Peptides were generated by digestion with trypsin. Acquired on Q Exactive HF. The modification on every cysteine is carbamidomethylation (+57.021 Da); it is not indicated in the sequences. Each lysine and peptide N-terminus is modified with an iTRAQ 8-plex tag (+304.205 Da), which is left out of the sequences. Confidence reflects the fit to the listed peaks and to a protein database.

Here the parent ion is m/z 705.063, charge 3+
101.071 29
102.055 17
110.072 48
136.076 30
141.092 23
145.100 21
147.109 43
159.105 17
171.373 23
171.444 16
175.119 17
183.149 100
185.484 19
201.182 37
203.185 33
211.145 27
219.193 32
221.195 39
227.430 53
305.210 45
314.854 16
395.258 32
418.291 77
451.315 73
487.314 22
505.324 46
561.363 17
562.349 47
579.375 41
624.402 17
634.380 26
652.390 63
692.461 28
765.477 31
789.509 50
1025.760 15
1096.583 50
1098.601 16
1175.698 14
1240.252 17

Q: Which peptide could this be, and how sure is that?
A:
1. ISFITDDPMPLQK [very high]

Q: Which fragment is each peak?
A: 451.32 (y1); 579.38 (y2); 692.46 (y3); 789.51 (y4); 395.26 (y4++); 418.29 (b1); 505.32 (b2); 652.39 (b3); 765.48 (b4); 1096.58 (b7); 561.36 (y2-H2O); 562.35 (y2-NH3); 487.31 (b2-H2O); 634.38 (b3-H2O); 624.40 (a3); 183.15 (int(PL-CO)); 211.15 (int(PL)); 101.07 (imm Q); 305.21 (whole tag)

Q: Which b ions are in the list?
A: b1, b2, b3, b4 and b7.